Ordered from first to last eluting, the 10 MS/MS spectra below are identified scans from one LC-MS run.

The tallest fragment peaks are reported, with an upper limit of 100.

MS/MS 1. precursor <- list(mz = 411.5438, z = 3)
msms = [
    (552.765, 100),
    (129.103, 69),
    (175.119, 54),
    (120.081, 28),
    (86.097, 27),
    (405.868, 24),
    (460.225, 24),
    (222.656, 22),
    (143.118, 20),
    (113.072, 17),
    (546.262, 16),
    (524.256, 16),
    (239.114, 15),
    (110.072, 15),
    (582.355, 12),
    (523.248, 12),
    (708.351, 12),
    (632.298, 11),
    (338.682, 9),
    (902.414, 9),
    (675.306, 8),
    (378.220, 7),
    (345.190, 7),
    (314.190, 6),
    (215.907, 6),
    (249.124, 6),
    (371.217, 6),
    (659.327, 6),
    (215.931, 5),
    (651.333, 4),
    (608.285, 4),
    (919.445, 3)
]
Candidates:
  KGQGGECEIRR (confidence 0.99)
Labelled peaks:
552.765 → y10(2+)
175.119 → y1
86.097 → L/I immonium
405.868 → precursor-NH3(3+)
460.225 → y8(2+)
222.656 → y3(2+)
524.256 → y9(2+)
338.682 → y5(2+)
902.414 → b9
314.190 → y2-NH3
659.327 → y5-NH3
919.445 → y8

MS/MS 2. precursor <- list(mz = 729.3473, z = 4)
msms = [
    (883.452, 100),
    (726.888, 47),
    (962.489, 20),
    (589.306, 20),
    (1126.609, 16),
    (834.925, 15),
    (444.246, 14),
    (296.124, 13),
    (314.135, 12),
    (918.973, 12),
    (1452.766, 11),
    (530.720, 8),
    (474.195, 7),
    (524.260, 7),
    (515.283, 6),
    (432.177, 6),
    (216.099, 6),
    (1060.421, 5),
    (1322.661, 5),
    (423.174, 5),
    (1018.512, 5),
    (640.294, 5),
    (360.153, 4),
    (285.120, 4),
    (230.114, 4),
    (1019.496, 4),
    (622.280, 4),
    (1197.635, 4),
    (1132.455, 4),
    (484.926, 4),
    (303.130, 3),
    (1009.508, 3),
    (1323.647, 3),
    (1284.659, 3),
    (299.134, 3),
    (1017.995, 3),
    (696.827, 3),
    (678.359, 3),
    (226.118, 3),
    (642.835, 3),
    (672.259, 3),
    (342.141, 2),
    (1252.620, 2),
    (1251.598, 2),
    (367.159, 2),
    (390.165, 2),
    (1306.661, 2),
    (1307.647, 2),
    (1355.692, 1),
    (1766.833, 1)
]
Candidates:
  SSQGNSSNTQSAPSEPASAPKEKEAPAEK (confidence 0.99)
Labelled peaks:
883.452 → y17(2+)
726.888 → y14(2+)
962.489 → y19(2+)
589.306 → y17(3+)
1126.609 → y10
834.925 → y16(2+)
444.246 → y4
296.124 → int. PSE-H2O
314.135 → int. PSE
918.973 → y18(2+)
1452.766 → y14
474.195 → b5
515.283 → y5
216.099 → int. SQ
1060.421 → b11-H2O
360.153 → b4
285.120 → b3-H2O
230.114 → int. TQ
1197.635 → y11
1132.455 → b12-NH3
484.926 → y14(3+)
303.130 → b3
1284.659 → y12
1017.995 → y20-NH3(2+)
678.359 → y13(2+)
642.835 → y12(2+)
342.141 → b4-H2O

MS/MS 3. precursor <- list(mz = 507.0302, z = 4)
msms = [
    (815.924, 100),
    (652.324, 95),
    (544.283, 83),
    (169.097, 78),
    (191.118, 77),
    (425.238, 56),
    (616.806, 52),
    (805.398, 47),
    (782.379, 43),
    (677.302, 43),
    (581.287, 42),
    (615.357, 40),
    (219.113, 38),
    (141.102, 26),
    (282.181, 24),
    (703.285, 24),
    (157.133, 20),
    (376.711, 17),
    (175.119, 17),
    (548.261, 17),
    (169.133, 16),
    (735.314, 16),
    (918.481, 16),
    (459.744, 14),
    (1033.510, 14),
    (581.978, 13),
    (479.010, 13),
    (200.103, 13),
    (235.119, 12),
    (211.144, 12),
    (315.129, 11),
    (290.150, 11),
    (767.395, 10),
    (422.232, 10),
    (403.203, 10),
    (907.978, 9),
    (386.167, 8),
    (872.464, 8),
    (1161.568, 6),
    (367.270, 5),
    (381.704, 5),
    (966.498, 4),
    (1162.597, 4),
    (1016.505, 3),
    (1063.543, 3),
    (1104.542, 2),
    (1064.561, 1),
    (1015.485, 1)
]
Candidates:
  LPAIPTNRPSEPHAQLQR (confidence 0.99)
Labelled peaks:
815.924 → y14(2+)
544.283 → y14(3+)
425.238 → y7(2+)
615.357 → y5
282.181 → b3
376.711 → y6(2+)
175.119 → y1
581.978 → y15(3+)
211.144 → b2
767.395 → y13(2+)
907.978 → y16(2+)
872.464 → y15(2+)
1162.597 → y10
Another precursor seems to contribute: AFAAGADIKEMQNR, charge 3, m/z 507.92; its peaks: b2 219.113, b3 290.150, y4 548.261, y5 677.302, y6 805.398, y7 918.481, y8 1033.510, y9 1104.542, y10 1161.568

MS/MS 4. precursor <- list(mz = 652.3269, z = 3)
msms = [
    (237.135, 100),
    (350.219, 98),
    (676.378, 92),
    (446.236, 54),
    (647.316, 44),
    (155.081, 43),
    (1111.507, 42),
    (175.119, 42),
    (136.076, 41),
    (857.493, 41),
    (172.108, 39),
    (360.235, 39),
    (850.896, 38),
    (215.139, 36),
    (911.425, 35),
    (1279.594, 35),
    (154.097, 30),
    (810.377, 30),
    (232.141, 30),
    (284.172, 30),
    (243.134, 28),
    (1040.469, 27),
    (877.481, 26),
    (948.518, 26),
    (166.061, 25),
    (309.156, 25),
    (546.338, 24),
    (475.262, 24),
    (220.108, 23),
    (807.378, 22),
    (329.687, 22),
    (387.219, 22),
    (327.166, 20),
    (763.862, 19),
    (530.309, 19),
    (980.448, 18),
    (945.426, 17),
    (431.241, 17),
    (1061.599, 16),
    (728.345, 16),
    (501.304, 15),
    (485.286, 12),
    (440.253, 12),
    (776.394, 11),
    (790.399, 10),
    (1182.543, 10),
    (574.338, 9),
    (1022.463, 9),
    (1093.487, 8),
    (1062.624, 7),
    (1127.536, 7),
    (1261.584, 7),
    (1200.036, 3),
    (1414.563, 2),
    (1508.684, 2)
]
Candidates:
  VHLPTQPAAETYSEFHK (confidence 0.99)
Labelled peaks:
237.135 → b2
350.219 → b3
676.378 → b6
647.316 → y5
1111.507 → y9
136.076 → Y immonium
911.425 → y7
1279.594 → y11
810.377 → y6
284.172 → y2
1040.469 → y8
309.156 → int. PTQ-H2O
329.687 → b6-H2O(2+)
387.219 → b7(2+)
327.166 → int. PTQ
530.309 → b5-H2O
431.241 → y3
440.253 → int. LPTQ
1182.543 → y10
1022.463 → y8-H2O
1093.487 → y9-H2O
1261.584 → y11-H2O

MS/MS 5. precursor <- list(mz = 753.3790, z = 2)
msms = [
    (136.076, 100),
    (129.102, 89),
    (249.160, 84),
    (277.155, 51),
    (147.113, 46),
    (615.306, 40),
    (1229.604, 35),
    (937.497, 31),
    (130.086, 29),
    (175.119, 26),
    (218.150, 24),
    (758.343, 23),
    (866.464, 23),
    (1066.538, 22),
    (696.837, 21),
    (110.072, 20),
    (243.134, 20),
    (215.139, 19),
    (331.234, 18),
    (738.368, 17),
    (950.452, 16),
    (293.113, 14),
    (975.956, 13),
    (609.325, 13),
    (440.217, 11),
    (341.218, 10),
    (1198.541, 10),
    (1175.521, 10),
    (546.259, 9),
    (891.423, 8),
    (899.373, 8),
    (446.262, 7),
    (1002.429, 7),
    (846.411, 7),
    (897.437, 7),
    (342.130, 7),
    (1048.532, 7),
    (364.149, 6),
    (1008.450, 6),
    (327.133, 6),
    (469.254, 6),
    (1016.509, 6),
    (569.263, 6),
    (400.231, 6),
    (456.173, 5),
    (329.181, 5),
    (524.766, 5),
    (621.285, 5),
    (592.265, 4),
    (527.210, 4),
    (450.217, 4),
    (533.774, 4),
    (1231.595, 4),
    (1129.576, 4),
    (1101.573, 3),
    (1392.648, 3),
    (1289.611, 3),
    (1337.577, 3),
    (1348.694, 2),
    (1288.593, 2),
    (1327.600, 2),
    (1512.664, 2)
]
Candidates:
  LYYEAKEYDLAK (confidence 0.99)
Labelled peaks:
136.076 → Y immonium
129.102 → y1-H2O
249.160 → a2
277.155 → b2
147.113 → y1
615.306 → y10(2+)
1229.604 → y10
937.497 → y8
130.086 → y1-NH3
218.150 → y2
866.464 → y7
1066.538 → y9
696.837 → y11(2+)
331.234 → y3
738.368 → y6
293.113 → int. YE
609.325 → y5
440.217 → b3
1175.521 → b9
446.262 → y4
897.437 → b7
1048.532 → y9-H2O
364.149 → int. YEA
327.133 → int. YY
469.254 → y8(2+)
569.263 → b4
456.173 → int. YYE
329.181 → int. EAK
524.766 → y9-H2O(2+)
527.210 → int. YYEA
533.774 → y9(2+)
1288.593 → b10

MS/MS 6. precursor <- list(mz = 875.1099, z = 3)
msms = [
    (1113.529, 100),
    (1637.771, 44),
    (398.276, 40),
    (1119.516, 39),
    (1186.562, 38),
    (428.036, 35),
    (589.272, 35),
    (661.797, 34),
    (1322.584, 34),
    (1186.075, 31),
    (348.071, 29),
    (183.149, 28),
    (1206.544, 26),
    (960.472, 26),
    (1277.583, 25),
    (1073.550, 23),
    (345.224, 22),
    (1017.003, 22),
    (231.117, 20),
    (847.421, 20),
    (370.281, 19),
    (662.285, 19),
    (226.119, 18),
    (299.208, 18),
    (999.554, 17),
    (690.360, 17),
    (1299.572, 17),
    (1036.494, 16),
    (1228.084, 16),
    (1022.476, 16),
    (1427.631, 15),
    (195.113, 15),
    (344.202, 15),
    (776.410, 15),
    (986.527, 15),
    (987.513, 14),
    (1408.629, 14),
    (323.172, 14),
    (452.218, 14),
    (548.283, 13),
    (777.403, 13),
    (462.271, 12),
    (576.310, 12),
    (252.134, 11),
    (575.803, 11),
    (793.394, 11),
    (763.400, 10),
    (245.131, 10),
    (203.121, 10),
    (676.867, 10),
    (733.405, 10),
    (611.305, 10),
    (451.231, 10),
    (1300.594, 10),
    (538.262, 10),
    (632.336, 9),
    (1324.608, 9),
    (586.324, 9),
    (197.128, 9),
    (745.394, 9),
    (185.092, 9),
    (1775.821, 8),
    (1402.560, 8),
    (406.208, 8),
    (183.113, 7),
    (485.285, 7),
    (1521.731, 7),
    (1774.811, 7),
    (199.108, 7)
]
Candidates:
  KAVVPGPAEHPLQYNYTFWYSR (confidence 0.90)
Labelled peaks:
1113.529 → y18(2+)
1637.771 → y12
398.276 → b4
589.272 → int. PGPAEH
370.281 → a4
226.119 → int. GPA
299.208 → b3
1299.572 → y9
1036.494 → y16(2+)
1022.476 → y7
1427.631 → y10
986.527 → b10
323.172 → int. PGPA
252.134 → int. PGP
611.305 → y4
1775.821 → y13+i
183.113 → b2-NH3
1774.811 → y13

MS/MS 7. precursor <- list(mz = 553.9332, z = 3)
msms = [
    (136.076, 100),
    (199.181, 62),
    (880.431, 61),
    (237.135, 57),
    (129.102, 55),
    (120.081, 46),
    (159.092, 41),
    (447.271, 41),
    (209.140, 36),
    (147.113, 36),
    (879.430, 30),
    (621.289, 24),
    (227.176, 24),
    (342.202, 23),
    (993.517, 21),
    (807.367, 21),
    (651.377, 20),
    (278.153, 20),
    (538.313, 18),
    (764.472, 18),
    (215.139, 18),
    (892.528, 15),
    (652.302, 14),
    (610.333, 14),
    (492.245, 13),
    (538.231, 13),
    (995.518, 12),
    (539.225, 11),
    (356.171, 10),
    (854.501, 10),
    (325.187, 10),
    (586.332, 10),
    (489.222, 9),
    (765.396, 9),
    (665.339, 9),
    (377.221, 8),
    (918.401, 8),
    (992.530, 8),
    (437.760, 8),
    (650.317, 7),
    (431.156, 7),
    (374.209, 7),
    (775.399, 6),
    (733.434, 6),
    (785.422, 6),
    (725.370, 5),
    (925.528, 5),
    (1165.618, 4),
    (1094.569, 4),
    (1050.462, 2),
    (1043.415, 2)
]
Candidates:
  HVPLYDQWEDVMK (confidence 0.99)
Labelled peaks:
136.076 → Y immonium
237.135 → b2
129.102 → y1-H2O
159.092 → W immonium
447.271 → b4
209.140 → a2
147.113 → y1
621.289 → y5
807.367 → y6
278.153 → y2
610.333 → b5
492.245 → y4
377.221 → y3
918.401 → y7-NH3
431.156 → int. WED
374.209 → int. PLY
725.370 → b6
1050.462 → y8

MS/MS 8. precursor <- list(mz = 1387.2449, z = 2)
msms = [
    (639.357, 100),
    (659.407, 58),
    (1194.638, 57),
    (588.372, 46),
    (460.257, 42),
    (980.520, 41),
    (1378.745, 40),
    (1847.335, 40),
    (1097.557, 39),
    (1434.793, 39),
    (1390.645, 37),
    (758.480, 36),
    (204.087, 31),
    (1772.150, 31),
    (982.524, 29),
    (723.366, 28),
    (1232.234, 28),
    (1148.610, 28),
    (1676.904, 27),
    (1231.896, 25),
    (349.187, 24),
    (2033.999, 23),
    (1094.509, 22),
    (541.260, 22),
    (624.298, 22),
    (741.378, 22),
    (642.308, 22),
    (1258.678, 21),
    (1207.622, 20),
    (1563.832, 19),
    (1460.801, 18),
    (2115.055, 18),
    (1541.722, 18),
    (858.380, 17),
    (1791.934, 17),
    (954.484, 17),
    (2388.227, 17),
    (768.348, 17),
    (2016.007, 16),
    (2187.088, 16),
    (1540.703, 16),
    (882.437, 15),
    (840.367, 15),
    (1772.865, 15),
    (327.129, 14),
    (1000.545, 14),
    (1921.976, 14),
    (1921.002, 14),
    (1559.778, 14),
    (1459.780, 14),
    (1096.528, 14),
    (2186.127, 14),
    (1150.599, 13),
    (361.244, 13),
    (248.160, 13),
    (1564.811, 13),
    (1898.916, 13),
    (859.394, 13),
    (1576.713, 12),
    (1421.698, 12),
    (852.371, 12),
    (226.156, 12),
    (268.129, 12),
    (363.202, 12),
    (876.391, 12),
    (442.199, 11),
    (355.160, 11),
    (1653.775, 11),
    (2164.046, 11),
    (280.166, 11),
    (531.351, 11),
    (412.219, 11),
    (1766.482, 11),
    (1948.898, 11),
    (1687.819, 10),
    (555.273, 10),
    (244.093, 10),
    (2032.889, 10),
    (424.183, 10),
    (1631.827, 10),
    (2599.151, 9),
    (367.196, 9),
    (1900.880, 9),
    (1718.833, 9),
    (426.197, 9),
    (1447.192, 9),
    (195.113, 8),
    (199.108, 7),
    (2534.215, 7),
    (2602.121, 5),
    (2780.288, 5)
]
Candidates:
  WAKPKELEDLEGYQNTIVAGGLITK (confidence 0.99)
Labelled peaks:
659.407 → y7
1194.638 → y22(2+)
588.372 → y6
1378.745 → precursor-NH3(2+)
1097.557 → b9
1434.793 → y14
758.480 → y8
982.524 → b8
1676.904 → y16
1258.678 → y23(2+)
1563.832 → y15
2115.055 → b18
1791.934 → y17
2388.227 → y22
2016.007 → b17
1921.002 → y18
1559.778 → b13
2186.127 → b19
1150.599 → b21(2+)
361.244 → y3
248.160 → y2
531.351 → y5
1687.819 → b14

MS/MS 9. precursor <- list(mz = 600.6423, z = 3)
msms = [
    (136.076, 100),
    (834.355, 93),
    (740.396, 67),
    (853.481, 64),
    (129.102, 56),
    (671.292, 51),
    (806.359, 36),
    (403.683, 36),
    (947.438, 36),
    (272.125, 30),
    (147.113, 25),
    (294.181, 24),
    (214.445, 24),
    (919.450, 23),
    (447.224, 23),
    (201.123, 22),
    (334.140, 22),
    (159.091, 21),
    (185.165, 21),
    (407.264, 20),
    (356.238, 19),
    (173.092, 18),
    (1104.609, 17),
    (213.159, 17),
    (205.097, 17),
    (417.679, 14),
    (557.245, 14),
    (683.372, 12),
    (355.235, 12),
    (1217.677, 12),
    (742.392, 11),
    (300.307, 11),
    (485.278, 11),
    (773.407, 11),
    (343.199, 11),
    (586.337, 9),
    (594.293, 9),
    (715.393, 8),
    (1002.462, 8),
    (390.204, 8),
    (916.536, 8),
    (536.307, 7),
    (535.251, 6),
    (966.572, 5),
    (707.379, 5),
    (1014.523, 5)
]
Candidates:
  MGRPDNYIIGFELFK (confidence 0.99)
Labelled peaks:
136.076 → Y immonium
834.355 → b7
740.396 → y6
853.481 → y7
129.102 → y1-H2O
671.292 → b6
806.359 → a7
947.438 → b8
147.113 → y1
294.181 → y2
919.450 → a8
447.224 → int. IGFE
334.140 → int. GFE
407.264 → y3
205.097 → int. GF
417.679 → b7(2+)
557.245 → b5
683.372 → y5
390.204 → int. FEL
536.307 → y4
966.572 → y8

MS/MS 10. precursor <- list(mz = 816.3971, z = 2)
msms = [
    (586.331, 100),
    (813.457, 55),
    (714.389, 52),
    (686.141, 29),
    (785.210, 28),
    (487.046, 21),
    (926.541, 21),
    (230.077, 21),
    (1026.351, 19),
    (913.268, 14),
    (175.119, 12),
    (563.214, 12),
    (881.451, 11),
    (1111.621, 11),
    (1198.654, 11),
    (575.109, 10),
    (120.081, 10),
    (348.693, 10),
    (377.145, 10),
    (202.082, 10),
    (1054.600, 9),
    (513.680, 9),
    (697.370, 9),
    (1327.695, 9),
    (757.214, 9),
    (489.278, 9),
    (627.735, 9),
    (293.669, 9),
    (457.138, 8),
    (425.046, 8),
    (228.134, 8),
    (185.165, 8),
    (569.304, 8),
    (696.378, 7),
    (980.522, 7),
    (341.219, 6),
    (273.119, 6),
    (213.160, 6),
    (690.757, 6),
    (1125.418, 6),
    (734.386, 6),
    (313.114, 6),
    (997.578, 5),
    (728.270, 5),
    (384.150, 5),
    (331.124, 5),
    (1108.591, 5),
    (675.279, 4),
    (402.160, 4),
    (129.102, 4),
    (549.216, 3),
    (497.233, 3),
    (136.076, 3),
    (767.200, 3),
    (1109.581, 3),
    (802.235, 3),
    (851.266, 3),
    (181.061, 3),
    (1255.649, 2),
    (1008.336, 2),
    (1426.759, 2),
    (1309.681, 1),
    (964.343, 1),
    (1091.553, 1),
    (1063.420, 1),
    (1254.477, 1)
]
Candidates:
  DNFFQVFSPVFER (confidence 0.90)
Labelled peaks:
230.077 → b2
175.119 → y1
881.451 → y7
120.081 → F immonium
377.145 → b3
202.082 → a2
980.522 → y8
734.386 → y6
1255.649 → y10
1091.553 → y9-NH3

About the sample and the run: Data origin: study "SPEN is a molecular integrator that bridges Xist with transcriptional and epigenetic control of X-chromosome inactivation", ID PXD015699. Taxon: Mus musculus. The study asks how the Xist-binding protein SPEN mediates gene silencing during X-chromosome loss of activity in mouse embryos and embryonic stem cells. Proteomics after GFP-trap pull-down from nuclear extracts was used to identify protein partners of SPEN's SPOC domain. Sample details: material: nuclear extract; extract: GFP-trap immunoprecipitate. Digest: trypsin. MS instrument: Q Exactive HF-X | fragmentation: HCD.